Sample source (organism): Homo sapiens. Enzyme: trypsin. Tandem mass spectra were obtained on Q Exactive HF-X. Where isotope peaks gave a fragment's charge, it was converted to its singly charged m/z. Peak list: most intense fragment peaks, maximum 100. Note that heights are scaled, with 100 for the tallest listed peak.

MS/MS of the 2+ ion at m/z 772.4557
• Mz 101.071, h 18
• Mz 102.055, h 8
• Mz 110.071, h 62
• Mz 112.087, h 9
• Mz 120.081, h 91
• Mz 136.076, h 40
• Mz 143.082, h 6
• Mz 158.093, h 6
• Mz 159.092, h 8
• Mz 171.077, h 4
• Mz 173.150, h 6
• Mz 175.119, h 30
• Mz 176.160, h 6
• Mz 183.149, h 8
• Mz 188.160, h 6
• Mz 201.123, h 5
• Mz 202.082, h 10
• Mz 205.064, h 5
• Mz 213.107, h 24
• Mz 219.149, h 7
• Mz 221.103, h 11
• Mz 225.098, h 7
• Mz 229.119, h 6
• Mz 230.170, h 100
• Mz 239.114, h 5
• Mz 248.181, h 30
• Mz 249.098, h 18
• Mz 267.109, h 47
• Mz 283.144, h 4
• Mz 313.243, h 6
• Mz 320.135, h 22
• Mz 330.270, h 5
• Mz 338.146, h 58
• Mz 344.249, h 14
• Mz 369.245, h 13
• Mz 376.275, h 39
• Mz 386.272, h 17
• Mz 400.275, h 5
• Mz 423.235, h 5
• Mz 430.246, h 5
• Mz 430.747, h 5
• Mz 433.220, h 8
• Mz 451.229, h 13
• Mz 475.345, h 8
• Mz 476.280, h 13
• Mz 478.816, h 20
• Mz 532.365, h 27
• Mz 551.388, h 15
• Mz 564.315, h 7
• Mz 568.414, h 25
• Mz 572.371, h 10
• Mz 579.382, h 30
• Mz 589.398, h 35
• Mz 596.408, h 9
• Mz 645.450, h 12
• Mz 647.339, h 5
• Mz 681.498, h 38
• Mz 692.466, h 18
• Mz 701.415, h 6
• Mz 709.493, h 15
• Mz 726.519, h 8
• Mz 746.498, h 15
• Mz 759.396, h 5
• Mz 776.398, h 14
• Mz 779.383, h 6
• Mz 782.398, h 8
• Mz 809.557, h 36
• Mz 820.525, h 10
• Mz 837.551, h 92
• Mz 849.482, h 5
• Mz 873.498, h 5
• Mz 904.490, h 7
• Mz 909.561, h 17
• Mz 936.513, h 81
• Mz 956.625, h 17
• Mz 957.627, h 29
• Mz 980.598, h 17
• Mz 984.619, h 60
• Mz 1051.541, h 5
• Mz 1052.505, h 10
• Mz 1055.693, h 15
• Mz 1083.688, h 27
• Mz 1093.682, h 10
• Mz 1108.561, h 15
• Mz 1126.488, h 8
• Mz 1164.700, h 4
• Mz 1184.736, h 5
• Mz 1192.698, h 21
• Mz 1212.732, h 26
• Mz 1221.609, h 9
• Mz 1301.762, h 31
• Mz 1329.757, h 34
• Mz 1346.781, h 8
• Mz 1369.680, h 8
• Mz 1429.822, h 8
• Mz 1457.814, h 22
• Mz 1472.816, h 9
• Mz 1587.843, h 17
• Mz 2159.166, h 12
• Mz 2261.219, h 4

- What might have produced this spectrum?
  1. EHALLAYTLGVK(tmt) - very strong

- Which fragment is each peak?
  376.275,y1
475.345,y2
532.365,y3
645.450,y4
746.498,y5
909.561,y6
980.598,y7
1093.682,y8
267.109,b2
338.146,b3
451.229,b4
564.315,b5
249.098,b2-H2O
320.135,b3-H2O
433.220,b4-H2O
102.055,a1
239.114,a2
423.235,a4
110.071,Imm-H
136.076,Imm-Y
230.170,whole tag

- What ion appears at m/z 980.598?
  The annotation at m/z 980.598 is y7, which stands for the last 7 residues (AYTLGVK), charge 1+.